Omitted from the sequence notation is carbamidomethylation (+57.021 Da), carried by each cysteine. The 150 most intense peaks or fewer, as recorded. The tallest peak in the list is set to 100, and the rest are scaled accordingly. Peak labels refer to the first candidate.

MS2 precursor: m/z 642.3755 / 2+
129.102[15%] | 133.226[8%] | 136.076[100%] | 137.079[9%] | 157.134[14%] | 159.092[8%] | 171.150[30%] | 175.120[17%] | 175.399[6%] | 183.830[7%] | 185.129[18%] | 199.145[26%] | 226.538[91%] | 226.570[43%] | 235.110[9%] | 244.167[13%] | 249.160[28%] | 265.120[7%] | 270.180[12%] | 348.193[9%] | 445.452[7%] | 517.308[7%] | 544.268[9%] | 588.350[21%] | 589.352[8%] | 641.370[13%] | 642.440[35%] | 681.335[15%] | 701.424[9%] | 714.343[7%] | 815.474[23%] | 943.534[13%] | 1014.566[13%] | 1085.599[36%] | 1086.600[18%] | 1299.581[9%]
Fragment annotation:
mz,ion
1085.599,y11
171.150,a2
199.145,b2
815.474,y8
588.350,y6
1086.600,y11 iso1
175.120,y1
1014.566,y10
943.534,y9
270.180,b3
701.424,y7
589.352,y6 iso1
517.308,y5
Sequence: VVAAQNIAASLAR
Estimated probability: 0.99
Mods: none | Precursor mass error: +0.6 ppm | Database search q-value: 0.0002 | Residues whose order the peaks leave open: A9-A12

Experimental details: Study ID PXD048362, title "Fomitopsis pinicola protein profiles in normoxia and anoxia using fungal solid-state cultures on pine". Species sampled: Fomitopsis pinicola. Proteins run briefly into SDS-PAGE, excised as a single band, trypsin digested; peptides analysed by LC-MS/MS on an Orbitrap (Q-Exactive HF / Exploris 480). The protein sample was treated with trypsin for digestion. Instrument = Orbitrap Exploris 480.